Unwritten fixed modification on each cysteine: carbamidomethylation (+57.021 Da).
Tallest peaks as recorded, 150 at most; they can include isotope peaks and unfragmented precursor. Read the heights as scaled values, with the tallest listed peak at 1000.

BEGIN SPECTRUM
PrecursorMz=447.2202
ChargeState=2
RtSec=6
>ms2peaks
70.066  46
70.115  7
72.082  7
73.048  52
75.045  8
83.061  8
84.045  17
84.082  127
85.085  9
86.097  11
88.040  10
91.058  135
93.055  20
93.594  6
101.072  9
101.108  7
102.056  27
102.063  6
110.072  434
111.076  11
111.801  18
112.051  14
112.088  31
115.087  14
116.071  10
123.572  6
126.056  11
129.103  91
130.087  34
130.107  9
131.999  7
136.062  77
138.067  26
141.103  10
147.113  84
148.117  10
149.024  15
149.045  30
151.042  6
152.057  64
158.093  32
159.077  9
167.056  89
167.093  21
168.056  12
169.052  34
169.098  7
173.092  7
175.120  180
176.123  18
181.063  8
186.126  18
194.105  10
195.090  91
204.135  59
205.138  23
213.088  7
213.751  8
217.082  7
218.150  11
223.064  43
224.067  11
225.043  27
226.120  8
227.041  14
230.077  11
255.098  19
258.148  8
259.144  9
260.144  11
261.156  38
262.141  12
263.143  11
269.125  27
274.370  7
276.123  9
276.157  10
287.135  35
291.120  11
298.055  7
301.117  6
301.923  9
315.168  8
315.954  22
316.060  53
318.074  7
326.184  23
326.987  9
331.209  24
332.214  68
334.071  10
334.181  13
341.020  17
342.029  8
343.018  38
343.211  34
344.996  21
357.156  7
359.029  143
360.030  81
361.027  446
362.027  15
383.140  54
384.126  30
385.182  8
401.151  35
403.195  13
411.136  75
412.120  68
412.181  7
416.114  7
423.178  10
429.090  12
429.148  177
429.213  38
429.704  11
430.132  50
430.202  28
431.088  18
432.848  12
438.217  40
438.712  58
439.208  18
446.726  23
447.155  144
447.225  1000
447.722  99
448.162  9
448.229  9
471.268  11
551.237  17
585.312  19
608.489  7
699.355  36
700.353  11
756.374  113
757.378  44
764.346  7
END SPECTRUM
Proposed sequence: HGNNQPAR
Match probability: 99%
Molecular formula: C35H56N16O12 | Error: -0.6 ppm | Explained intensity: 41% | Bonds covered: 6 of 7 | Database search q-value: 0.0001 | Source protein: Abl interactor 1 (ABI1, Q8IZP0) | Position in protein: 160-167 | Species: Homo sapiens
Assignments:
175.12,y1
343.21,y3
471.27,y4
585.31,y5
699.36,y6
756.37,y7
195.09,b2
423.18,b4
551.24,b5
276.12,b5^2+
158.09,y1-NH3
326.18,y3-NH3
291.12,b3-H2O
167.09,a2
438.22,prec-H2O^2+
438.71,prec-NH3^2+
447.23,prec^2+
357.16,NNQ internal
70.07,Imm-P
84.05,Imm-Q-NH3
101.07,Imm-Q
110.07,Imm-H
112.09,Imm-R-NH3
111.08,Imm-H iso1
176.12,y1 iso1
447.72,prec^2+ iso1
700.35,y6 iso1
757.38,y7 iso1

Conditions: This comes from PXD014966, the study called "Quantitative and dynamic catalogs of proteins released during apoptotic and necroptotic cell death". Material from Homo sapiens was analysed. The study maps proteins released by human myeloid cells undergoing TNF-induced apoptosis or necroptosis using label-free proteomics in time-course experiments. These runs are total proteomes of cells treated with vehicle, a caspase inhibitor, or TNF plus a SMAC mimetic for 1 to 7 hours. Conditions of this sample: time: 1 h; method: label-free. The digesting enzyme was trypsin. Which fragmentation method? HCD.